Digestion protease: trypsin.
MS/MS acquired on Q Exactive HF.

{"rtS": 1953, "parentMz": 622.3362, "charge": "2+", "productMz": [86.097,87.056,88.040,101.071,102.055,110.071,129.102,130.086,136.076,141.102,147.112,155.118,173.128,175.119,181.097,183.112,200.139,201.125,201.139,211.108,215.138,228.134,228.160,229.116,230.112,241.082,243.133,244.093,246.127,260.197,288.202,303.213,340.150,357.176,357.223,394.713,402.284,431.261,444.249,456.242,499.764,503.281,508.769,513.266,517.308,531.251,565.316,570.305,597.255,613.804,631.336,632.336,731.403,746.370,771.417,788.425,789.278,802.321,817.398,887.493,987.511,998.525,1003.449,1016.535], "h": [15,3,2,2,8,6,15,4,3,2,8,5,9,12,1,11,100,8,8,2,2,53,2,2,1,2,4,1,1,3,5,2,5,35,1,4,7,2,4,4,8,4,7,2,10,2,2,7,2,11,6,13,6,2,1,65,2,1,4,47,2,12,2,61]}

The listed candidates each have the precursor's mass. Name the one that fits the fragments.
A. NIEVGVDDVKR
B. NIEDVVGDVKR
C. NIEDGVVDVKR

Answer: A

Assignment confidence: confident, 99%
Matched peaks: [(86.097, "L/I immonium"), (87.056, "a1"), (88.040, "D immonium"), (102.055, "E immonium"), (175.119, "y1"), (200.139, "a2"), (201.125, "int EV-CO"), (211.108, "b2-NH3"), (215.138, "int IE-CO"), (228.134, "b2"), (229.116, "int EV"), (243.133, "int IE"), (303.213, "y2"), (340.150, "b3-NH3"), (357.176, "b3"), (394.713, "y7(2+)"), (402.284, "y3"), (444.249, "y8(2+)"), (456.242, "b4"), (499.764, "y9-H2O(2+)"), (508.769, "y9(2+)"), (513.266, "b5"), (517.308, "y4"), (565.316, "y10(2+)"), (632.336, "y5"), (731.403, "y6"), (788.425, "y7"), (887.493, "y8"), (998.525, "y9-H2O"), (1016.535, "y9")]
Looks chimeric with: NGSFHQMPM[Oxidation]ADAEGNIK, charge 3, m/z 621.61; its peaks: y1 147.112, y2 260.197, y4 431.261, y6 631.336, y7 746.370, y8 817.398